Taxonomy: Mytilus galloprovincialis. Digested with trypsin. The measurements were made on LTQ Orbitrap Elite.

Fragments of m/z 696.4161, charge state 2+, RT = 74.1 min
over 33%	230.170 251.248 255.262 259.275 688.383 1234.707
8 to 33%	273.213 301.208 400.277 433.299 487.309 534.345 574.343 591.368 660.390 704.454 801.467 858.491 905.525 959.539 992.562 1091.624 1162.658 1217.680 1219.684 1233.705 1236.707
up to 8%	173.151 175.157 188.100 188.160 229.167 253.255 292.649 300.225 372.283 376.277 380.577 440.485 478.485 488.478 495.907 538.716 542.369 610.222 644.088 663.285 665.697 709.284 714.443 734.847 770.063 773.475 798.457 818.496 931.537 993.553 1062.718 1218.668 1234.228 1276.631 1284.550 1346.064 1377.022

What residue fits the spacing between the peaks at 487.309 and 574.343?
The interval measures 87.034 and matches serine (S), residue mass 87.032.

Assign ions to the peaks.
376.277 y1 +K(tmt)
433.299 y2 +G
534.345 y3 +T
591.368 y4 +G
704.454 y5 +L
818.496 y6 +N
905.525 y7 +S
992.562 y8 +S
1091.624 y9 +V
301.208 b1 +(tmt)-A
400.277 b2 +V
487.309 b3 +S
574.343 b4 +S
688.383 b5 +N
801.467 b6 +L
858.491 b7 +G
959.539 b8 +T
273.213 a1
372.283 a2
660.390 a5
773.475 a6
230.170 cleaved tag

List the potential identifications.
(tmt)-AVSSNLGTGK(tmt)
Match probability: 0.99

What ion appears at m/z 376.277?
The peak at m/z 376.277 is y1: the last residue (K), charge 1+.

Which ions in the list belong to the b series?
b1, b2, b3, b4, b5, b6, b7 and b8.